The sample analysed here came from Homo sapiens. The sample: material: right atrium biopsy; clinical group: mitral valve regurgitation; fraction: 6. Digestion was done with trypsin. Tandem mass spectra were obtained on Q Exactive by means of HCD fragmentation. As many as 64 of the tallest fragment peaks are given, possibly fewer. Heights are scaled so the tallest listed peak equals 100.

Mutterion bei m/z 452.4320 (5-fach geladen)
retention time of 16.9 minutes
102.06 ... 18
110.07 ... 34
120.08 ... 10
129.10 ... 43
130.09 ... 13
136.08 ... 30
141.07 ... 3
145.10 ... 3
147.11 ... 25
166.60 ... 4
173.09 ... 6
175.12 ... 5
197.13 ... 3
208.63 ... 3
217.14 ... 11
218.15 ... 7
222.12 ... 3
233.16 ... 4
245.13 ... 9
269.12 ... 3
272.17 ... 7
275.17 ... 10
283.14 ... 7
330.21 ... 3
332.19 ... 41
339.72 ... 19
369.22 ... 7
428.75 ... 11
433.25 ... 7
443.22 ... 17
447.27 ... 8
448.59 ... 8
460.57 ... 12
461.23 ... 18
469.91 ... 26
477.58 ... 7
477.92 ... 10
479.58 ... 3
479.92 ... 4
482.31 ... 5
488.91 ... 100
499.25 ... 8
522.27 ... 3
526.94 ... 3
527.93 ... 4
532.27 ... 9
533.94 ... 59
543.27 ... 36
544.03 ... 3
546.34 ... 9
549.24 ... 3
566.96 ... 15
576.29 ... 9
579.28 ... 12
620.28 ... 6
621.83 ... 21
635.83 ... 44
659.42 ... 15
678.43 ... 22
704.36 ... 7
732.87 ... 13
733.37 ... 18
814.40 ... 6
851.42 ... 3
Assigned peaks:
  102.06 E immonium
  110.07 H immonium
  129.10 y1-18
  130.09 y1-17
  136.08 Y immonium
  147.11 y1
  166.60 y4^2
  218.15 y2
  222.12 y5-18^2
  275.17 y3
  332.19 y4
  443.22 y5-18
  461.23 y5
  469.91 b13^3
  488.91 b14^3
  522.27 b10^2
  532.27 y6
  543.27 b15^3
  576.29 b16^3
  579.28 b11^2
  635.83 b12^2
  704.36 b13^2
  732.87 b14^2
  733.37 b14^2 M+1
  814.40 b15^2
  851.42 y9
Best hit: SSRPIRDSSGNLHGYVAEGGAK
Confidence: very high
Alternative assignments: none close
Modified residues: none
Molecular formula: C94H152N32O33
Theoretical neutral mass: 2257.1200 Da
Explained intensity: 61%
Bonds covered: 12 of 21
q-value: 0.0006
Source protein: Aldehyde dehydrogenase family 16 member A1 (ALDH16A1, Q8IZ83)
Taxon: Homo sapiens
Residues whose order the peaks leave open: S1-G10